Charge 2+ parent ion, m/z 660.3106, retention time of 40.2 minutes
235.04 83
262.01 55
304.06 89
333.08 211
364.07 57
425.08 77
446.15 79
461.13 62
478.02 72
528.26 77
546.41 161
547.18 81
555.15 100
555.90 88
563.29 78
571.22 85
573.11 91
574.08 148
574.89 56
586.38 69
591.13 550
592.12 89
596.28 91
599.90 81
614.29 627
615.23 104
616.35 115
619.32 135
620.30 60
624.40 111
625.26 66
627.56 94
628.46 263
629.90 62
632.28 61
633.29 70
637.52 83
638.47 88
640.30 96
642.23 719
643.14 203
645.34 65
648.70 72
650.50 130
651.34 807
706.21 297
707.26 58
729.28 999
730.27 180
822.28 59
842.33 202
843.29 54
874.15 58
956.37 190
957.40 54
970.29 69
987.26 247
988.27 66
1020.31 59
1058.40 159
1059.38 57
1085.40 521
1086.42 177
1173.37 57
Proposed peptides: {"SM[Oxidation]ENIDPALADK": 0.99}
Formula: C54H90N14O22S | Error: -0.6 ppm | Bond coverage: 9 of 11 | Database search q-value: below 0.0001 | Protein: Multidrug resistance protein MdtK (mdtK, P58164) | Order not fixed by the main ion series: S1-M2, P7-A8
Ions assigned:
- 729.28: y7
- 651.34: prec-H2O^2
- 614.29: y6
- 591.13: b5
- 1085.40: y10
- 706.21: b6
- 987.26: b9
- 333.08: y3
- 842.33: y8
- 956.37: y9
- 730.27: y7 M+1
- 1086.42: y10 M+1
- 1058.40: b10
- 574.08: b5-NH3
- 615.23: y6 M+1
- 596.28: y6-H2O
- 573.11: b5-H2O
- 592.12: b5 M+1
- 235.04: b2
- 446.15: y4
- 563.29: a5
- 478.02: b4
- 970.29: b9-NH3
- 988.27: b9 M+1
- 461.13: b4-NH3
- 874.15: b8
- 707.26: b6 M+1
- 1059.38: b10 M+1
- 1173.37: b11
- 364.07: b3
- 574.89: b5-NH3 M+1
- 262.01: y2
- 843.29: y8 M+1
- 957.40: y9 M+1

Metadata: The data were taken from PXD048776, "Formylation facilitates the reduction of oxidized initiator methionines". The sample was prepared from Escherichia coli. Digestion: trypsin. Precursors were fragmented using CID. MS2 resolution: low (0.5 m/z tolerance).